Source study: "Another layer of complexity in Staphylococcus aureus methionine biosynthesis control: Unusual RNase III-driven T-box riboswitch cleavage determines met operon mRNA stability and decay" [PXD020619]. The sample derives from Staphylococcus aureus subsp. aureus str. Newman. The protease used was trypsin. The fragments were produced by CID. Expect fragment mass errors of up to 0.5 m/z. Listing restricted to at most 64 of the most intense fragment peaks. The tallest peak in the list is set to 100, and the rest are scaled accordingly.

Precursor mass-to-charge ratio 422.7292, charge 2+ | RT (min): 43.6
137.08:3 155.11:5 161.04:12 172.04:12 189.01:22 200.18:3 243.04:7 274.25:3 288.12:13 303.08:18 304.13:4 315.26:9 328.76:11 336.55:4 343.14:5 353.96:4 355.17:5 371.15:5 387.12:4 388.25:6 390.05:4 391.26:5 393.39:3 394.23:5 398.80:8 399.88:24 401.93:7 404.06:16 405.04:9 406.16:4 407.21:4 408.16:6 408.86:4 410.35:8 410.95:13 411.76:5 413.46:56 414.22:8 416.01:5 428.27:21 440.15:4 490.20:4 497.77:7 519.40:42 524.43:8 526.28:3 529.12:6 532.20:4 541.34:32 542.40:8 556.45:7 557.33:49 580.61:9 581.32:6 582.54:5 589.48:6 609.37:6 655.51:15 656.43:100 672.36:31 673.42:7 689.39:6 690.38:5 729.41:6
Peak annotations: y1-H2O 137.08, y1 155.11, a2 161.04, b2 189.01, b3 288.12, y6^2+ 328.76, y3 355.17, precursor-H2O^2+ 413.46, b5 490.20, y5 557.33, y6 656.43, b7-H2O 672.36, b7-H2O isotope 673.42
Likeliest peptide: GMVMAVTK(+8) [0.99]
Modifications: a heavy SILAC label on K8
Chemical formula: C29[13C]6H65N7[15N]2O10S2
Calculated mass: 843.4438 Da
Backbone bonds with an ion: 4 of 7
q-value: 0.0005